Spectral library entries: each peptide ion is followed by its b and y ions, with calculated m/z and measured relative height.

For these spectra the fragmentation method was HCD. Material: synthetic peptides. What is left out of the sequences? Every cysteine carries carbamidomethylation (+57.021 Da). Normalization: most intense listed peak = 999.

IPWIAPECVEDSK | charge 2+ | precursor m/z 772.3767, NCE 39
147.113, 154 "y1"
211.144, 551 "b2"
234.145, 542 "y2"
349.172, 223 "y3"
397.223, 937 "b3"
478.214, 380 "y4"
482.208, 51 "y8++"
510.307, 65 "b4"
577.283, 239 "y5"
581.345, 62 "b5"
737.313, 385 "y6"
866.356, 113 "y7"
963.409, 999 "y8"
1034.446, 541 "y9"
1147.530, 197 "y10"
1333.609, 22 "y11"
1430.662, 19 "y12"

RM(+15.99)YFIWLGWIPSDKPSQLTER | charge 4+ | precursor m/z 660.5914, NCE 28
175.119, 21 "y1"
405.209, 7 "y3"
419.886, 90 "y11+++"
457.223, 37 "b6++"
467.207, 6 "b3"
479.769, 26 "y8++"
513.765, 30 "b7++"
537.283, 19 "y9++"
542.276, 46 "b8++"
576.309, 10 "y15+++"
580.799, 36 "y10++"
614.276, 18 "b4"
629.325, 999 "y11++"
635.315, 44 "b9++"
636.327, 13 "b15+++"
685.867, 117 "y12++"
691.858, 11 "b10++"
727.360, 164 "b5"
733.384, 13 "y6"
778.907, 58 "y13++"
779.401, 41 "b19+++"
779.407, 41 "y19+++"
807.418, 238 "y14++"
830.437, 107 "y7"
863.960, 44 "y15++"
905.461, 25 "b14++"
913.439, 125 "b6"
956.999, 13 "y16++"
958.532, 13 "y8"
1026.523, 34 "b7"
1083.544, 105 "b8"
1257.643, 41 "y11"
1269.624, 45 "b9"

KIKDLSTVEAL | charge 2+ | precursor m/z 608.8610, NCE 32
132.102, 882 "y1"
203.139, 999 "y2"
242.186, 139 "b2"
332.182, 152 "y3"
370.281, 100 "b3"
393.740, 91 "b7++"
431.250, 63 "y4"
443.274, 206 "b8++"
485.308, 133 "b4"
507.795, 607 "b9++"
543.314, 430 "b10++"
598.392, 197 "b5"
685.424, 252 "b6"
786.472, 462 "b7"
885.540, 811 "b8"
975.536, 94 "y9"
1014.583, 904 "b9"
1085.620, 369 "b10"

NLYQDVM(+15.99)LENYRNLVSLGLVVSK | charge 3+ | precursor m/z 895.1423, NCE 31
147.113, 162 "y1"
228.134, 845 "b2"
234.145, 444 "y2"
333.213, 303 "y3"
391.198, 557 "b3"
432.282, 105 "y4"
602.387, 120 "y6"
781.457, 110 "y14++"
802.503, 346 "y8"
845.978, 280 "y15++"
902.520, 379 "y16++"
976.038, 421 "y17++"
1025.572, 283 "y18++"
1083.085, 999 "y19++"
1147.115, 377 "y20++"
1228.646, 826 "y21++"

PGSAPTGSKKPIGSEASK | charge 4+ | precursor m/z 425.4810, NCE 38
147.113, 186 "y1"
155.081, 180 "b2"
234.145, 290 "y2"
242.114, 416 "b3"
305.182, 174 "y3"
313.151, 999 "b4"
394.711, 52 "y8++"
434.225, 120 "y4"
456.251, 55 "b10++"
462.924, 68 "y14+++"
521.257, 89 "y5"
578.278, 423 "y6"
594.833, 58 "y12++"
645.357, 97 "y13++"
691.362, 98 "y7"
788.415, 521 "y8"
916.510, 113 "y9"